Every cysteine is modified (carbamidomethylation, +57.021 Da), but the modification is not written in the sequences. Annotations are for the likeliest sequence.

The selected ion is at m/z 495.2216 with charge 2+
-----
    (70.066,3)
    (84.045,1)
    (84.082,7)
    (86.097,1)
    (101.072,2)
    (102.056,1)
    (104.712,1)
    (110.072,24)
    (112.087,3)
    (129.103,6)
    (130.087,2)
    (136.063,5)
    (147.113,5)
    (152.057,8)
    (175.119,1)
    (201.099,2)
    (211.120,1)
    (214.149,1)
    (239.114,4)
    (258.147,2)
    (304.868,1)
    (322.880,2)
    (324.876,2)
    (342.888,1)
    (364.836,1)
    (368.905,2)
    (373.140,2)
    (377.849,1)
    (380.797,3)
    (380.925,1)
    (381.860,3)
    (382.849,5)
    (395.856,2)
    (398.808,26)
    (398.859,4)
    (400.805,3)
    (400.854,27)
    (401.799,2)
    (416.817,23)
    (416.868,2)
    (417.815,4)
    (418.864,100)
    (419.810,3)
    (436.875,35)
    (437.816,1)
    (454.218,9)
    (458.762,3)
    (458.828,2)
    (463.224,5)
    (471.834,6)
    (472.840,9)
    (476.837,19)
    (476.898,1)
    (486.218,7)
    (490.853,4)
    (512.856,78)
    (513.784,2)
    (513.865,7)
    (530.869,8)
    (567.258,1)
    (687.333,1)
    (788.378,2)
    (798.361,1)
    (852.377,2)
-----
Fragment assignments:
84.045: immonium E-H2O
84.082: immonium K-NH3
101.072: immonium Q
102.056: immonium E
110.072: immonium H
129.103: y1-H2O
130.087: y1-NH3
147.113: y1
211.120: a2
239.114: b2
258.147: y2-H2O
463.224: parent-CH4SO(2+)
486.218: parent-H2O(2+)
567.258: b5
687.333: y6-CH4SO
788.378: y7-CH4SO
852.377: y7
Sequence: HTQEAM[Oxidation]EK [strong]
Mods: oxidation on M6
Chemical formula: C39H64N12O16S
Theoretical neutral mass: 988.4284 Da
Backbone bonds with an ion: 4 of 7
Protein match: Proto-oncogene vav (VAV1, P15498)
Organism: Homo sapiens
Order not fixed by the main ion series: Q3-A5, M6-E7

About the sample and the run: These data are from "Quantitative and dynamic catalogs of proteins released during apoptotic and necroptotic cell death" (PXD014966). The sample was prepared from Homo sapiens. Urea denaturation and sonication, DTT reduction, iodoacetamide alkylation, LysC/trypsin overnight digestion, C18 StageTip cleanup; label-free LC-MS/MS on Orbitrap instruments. Sample details: time: 3 h; method: label-free. The digesting enzyme was trypsin. Fragmentation: HCD.